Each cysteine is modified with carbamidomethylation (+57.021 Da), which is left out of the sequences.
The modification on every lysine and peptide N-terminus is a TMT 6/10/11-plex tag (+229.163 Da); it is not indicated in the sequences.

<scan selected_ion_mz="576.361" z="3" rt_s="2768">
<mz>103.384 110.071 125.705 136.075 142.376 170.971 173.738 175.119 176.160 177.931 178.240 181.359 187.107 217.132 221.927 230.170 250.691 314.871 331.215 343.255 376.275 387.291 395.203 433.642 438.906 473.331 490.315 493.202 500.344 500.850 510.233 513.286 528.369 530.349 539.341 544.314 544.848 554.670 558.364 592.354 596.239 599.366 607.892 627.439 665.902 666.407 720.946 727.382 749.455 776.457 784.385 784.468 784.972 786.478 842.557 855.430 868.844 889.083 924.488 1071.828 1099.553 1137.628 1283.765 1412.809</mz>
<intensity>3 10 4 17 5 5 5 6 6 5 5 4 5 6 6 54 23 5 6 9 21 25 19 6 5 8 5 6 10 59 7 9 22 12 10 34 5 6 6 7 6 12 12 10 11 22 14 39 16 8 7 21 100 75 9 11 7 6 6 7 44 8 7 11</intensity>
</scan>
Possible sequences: {"GPEVDIKGPK": "85%"}
Intensity explained: 29% | Measured neutral mass: 1726.061 Da | Order not shown by the fragments: P2-E3, I6-K7
Fragment ions:
y(1)	376.28
y(2)	473.33
y(3)	530.35
y(5)++	500.85
y(6)++	558.36
y(7)++	607.89
y(9)++	720.95
b(3)	513.29
b(5)	727.38
b(7)++	599.37
int(IKG)	528.37
intact tag	230.17

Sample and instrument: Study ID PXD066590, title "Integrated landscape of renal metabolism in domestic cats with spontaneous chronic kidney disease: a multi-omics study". Sample from Felis catus. Conditions of this sample: material: kidney medulla. The protease used was trypsin. Mass spectrometer: Orbitrap Fusion Lumos.